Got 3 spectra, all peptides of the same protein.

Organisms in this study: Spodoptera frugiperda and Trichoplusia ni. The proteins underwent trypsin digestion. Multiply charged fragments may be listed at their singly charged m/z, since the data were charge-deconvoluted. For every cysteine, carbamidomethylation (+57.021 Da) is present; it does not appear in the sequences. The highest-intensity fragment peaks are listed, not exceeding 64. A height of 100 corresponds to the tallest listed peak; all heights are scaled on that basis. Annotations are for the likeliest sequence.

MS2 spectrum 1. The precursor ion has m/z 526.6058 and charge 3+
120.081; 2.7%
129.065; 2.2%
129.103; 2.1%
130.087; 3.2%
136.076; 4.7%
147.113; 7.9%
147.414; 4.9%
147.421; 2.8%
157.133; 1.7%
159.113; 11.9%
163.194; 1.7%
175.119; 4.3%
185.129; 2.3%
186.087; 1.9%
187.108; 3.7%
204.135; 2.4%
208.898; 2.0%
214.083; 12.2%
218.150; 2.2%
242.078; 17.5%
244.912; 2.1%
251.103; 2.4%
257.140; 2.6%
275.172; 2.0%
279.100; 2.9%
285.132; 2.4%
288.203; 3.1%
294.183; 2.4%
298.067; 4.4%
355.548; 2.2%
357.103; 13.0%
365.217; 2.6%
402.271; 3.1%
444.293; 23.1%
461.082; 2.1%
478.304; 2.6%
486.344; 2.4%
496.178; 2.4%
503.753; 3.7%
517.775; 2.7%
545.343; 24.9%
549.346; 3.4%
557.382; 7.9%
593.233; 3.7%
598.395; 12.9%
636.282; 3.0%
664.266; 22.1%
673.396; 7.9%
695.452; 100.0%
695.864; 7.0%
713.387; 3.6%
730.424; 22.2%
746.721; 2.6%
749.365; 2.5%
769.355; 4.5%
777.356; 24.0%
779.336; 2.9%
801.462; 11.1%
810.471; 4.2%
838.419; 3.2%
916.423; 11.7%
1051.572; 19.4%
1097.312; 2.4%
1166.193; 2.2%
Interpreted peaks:
545.343,y5+
777.356,b8+
444.293,y4+
730.424,y7+
664.266,b7+
801.462,y8+
673.396,y6+
175.119,y1+
593.233,b6+
713.387,y7-NH3+
288.203,y2+
Interpretation: APHDDGALAGQTGVLR
Confidence: 99%

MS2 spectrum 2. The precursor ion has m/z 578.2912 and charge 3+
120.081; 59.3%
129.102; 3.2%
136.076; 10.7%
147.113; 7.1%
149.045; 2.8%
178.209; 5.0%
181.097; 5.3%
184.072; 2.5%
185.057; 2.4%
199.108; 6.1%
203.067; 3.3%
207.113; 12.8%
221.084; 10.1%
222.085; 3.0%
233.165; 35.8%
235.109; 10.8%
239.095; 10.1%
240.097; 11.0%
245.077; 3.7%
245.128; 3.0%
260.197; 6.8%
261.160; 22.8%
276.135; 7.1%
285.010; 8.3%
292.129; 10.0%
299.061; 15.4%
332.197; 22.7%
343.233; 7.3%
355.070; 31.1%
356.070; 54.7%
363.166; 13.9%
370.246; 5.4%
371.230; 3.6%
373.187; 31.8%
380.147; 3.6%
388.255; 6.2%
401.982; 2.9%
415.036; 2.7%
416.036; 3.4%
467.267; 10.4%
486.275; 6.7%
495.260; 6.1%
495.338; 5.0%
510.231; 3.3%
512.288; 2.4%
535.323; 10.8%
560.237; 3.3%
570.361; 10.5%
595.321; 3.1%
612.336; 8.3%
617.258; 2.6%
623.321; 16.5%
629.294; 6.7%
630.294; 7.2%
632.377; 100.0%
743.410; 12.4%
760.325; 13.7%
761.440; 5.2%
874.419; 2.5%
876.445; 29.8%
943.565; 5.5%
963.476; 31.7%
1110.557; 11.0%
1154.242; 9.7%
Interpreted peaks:
632.377,y5+
120.081,immonium F
233.165,a2+
373.187,internal PFQ
963.476,y8+
876.445,y7+
261.160,b2+
332.197,b3+
623.321,b5+
363.166,internal AYQ
207.113,internal AY-CO
743.410,y6-H2O+
535.323,y4+
235.109,internal AY
136.076,immonium Y
467.267,a4+
292.129,internal YQ
276.135,internal QF
147.113,y1+
260.197,y2+
388.255,y3+
495.260,b4+
370.246,y3-H2O+
245.077,internal DE
371.230,y3-NH3+
203.067,internal SD
510.231,internal AYQF
129.102,y1-H2O+
595.321,a5+
245.128,internal PF
185.057,internal SD-H2O
Interpretation: FIAYQFSDEPFQIK
Confidence: 99%

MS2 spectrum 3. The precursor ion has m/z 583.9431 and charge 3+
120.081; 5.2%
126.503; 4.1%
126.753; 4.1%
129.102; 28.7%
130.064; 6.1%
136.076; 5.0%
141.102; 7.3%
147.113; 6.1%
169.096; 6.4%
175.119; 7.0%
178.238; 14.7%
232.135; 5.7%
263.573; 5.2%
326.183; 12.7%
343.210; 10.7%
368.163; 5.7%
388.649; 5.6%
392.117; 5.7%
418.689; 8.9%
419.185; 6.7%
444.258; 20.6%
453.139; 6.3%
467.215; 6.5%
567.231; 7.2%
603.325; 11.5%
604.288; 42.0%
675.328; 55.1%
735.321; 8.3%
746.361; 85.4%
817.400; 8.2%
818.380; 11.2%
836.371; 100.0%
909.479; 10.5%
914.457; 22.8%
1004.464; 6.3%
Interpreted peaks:
836.371,b8+
746.361,y7+
675.328,y6+
604.288,y5+
914.457,y9+
444.258,y4+
326.183,y3-NH3+
343.210,y3+
418.689,b8++
817.400,y8+
141.102,internal PA-CO
175.119,y1+
467.215,b9++
169.096,internal PA
1004.464,b10+
Interpretation: TPAHGAWDPAAACTPAR
Confidence: 99%

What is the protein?
Transcription elongation factor SPT5 (LOC113493058, A0A7E5VEG3, Trichoplusia ni).

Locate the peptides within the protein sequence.
FIAYQFSDEPFQIK (257-270), TPAHGAWDPAAACTPAR (876-892), APHDDGALAGQTGVLR (973-988).

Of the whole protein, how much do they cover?
Of the 1069 residues in the protein, the peptides cover 47, or 4%.